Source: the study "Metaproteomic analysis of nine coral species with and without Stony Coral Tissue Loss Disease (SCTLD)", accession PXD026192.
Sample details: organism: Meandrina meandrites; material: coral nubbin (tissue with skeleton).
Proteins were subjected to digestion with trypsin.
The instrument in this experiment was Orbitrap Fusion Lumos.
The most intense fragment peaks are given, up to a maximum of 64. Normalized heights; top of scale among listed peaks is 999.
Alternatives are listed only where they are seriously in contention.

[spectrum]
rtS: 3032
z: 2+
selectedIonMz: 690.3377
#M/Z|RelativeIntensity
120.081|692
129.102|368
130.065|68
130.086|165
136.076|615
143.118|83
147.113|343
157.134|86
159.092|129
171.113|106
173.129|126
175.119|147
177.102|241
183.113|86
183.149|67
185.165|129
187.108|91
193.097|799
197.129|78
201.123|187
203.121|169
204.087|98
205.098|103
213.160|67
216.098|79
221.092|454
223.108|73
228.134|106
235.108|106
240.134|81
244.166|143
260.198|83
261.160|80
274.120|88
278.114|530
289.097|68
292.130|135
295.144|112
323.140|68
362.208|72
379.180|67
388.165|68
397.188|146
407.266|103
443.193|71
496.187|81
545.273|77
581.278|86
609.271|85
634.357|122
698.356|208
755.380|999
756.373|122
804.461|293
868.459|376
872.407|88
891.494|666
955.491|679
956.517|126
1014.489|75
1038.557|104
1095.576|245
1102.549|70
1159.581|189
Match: GYGFSLGGSM[Oxidation]FIK
P(correct): 99%
Alternative assignments: none
Modifications: oxidation on M10 | Theoretical neutral mass: 1378.6591 Da | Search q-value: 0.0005 | Order not shown by the fragments: G1-Y2, G8-M10
Assignments: [(120.081, "imm F"), (129.102, "y1-H2O"), (130.086, "y1-NH3"), (136.076, "imm Y"), (143.118, "int LG-CO"), (147.113, "y1"), (171.113, "int LG"), (173.129, "int SL-CO"), (177.102, "int GF-CO"), (183.113, "int SL-H2O"), (193.097, "a2"), (201.123, "int SL"), (205.098, "int GF"), (221.092, "b2"), (228.134, "int LGG"), (235.108, "int FS"), (260.198, "y2"), (261.160, "int FI"), (274.120, "int GFS-H2O"), (278.114, "b3"), (292.130, "int GFS"), (407.266, "y3"), (634.357, "y6-CH4SO"), (698.356, "y6"), (755.380, "y7"), (804.461, "y8-CH4SO"), (868.459, "y8"), (891.494, "y9-CH4SO"), (955.491, "y9"), (1038.557, "y10-CH4SO"), (1102.549, "y10"), (1159.581, "y11")]